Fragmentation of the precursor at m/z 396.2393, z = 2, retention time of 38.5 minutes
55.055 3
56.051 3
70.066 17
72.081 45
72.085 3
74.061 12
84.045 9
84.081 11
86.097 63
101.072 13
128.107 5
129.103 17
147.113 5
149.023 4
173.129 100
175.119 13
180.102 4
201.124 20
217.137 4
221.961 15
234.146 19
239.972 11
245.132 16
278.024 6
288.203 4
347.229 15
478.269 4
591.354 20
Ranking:
- TVLMLSK [99%]
PTMs: none; Elemental formula: C35H66N8O10S; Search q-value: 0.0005; Order taken from the database: T1-V2
Annotation:
a2: 173.13
imm(L/I): 86.10
imm(V): 72.08
b2: 201.12
y5: 591.35
y2: 234.15
y1-H2O: 129.10
int(LM): 245.13
y3: 347.23
a1: 74.06
imm(K-NH3): 84.08
y1: 147.11
y4: 478.27
int(LM-CO): 217.14

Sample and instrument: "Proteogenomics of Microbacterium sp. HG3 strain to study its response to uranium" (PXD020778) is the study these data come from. The origin of the sample is Microbacterium sp. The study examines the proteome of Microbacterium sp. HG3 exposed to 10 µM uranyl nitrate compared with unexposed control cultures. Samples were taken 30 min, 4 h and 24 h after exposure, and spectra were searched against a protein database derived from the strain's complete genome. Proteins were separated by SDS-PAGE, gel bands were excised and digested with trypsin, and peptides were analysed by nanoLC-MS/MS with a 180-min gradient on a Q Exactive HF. Recorded for this sample: strain: HG3. enzyme=trypsin. Acquired on Q Exactive HF.